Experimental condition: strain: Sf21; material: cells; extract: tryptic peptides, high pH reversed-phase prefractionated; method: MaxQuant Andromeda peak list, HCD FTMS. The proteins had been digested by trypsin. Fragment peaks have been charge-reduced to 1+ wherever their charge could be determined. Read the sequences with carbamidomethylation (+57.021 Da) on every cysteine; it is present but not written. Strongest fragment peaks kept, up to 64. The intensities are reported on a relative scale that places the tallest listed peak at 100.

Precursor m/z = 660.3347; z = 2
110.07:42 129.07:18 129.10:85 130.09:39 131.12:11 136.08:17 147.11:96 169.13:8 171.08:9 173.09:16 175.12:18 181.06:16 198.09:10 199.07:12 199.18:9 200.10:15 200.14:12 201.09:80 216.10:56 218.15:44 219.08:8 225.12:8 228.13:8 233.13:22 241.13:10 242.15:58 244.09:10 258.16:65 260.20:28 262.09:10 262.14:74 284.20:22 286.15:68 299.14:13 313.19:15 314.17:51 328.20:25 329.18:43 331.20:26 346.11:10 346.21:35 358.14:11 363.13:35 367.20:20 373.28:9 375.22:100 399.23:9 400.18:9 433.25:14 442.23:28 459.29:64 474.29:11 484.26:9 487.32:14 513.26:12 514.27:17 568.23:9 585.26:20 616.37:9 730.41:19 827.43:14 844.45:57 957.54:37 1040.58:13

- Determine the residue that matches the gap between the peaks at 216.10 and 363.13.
  The step is 147.03; methionine (M) with oxidation has residue mass 147.04 and matches it.

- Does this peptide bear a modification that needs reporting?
  Yes. To be listed: oxidation on M3.

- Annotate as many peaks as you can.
  y1 at 147.11, y2 at 260.20, y3 at 373.28, y4 at 487.32, y5 at 616.37, y6 at 730.41, y7 at 844.45, y8 at 957.54, b2 at 216.10, b3 at 363.13, y1-H2O at 129.10, y1-NH3 at 130.09, y7-NH3 at 827.43, y9-CH4SO at 1040.58, b2-H2O at 198.09, b2-NH3 at 199.07, b3-CH4SO at 299.14, b3-NH3 at 346.11, NNE internal at 358.14

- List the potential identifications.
  TNM(ox)INNENLLK, secure

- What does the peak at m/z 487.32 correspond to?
  The signal at m/z 487.32 is annotated y4: the last 4 residues (NLLK), charge 1+.